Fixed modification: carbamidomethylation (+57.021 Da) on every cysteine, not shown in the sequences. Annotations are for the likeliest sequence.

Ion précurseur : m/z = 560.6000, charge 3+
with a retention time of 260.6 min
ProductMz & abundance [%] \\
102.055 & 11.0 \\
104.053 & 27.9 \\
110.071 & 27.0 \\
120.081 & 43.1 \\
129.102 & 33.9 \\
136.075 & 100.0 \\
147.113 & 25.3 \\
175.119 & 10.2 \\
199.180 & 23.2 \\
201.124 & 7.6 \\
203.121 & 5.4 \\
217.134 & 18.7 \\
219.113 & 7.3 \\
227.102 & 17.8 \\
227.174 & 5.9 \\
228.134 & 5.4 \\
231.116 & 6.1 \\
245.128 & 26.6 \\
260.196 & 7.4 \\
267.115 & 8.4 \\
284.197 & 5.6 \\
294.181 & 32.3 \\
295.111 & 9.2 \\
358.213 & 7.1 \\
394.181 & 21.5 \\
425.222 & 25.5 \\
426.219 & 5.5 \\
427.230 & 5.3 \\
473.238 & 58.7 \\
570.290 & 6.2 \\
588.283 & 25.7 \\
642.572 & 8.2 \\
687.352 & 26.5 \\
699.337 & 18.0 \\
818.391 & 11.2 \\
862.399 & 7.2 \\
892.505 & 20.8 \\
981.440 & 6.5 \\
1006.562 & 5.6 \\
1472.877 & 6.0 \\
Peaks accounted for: y1 147.11; y2 294.18; y3 425.22; y4 588.28; y5 687.35; y6 818.39; b2 245.13; b3 358.21; b4 473.24; b5 570.29; b6 699.34; b7 862.40; y1-18 129.10; a2 217.13; int(MV-28) 203.12; int(PE) 227.10; int(MV) 231.12; int(YM-28) 267.12; int(YM) 295.11; int(YMV) 394.18; immonium E 102.06; immonium M 104.05; immonium F 120.08; immonium Y 136.08
Candidates, best first: {"PFIDPEYMVYMFK": 0.99}
Mods: none
Molecular formula: C82H114N14O20S2
Share of listed intensity explained: 78%
Protein's organism: Homo sapiens
Precursor neutral mass: 1678.778 Da
Stretches of unproven order: P1-F2

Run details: Sample origin: Homo sapiens. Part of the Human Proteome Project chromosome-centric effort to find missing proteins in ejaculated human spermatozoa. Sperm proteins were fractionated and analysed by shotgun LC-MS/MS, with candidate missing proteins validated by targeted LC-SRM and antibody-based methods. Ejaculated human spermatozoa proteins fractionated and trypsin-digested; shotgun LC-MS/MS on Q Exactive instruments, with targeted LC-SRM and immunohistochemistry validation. The sample: material: ejaculated spermatozoa. Method used for fragmentation: HCD.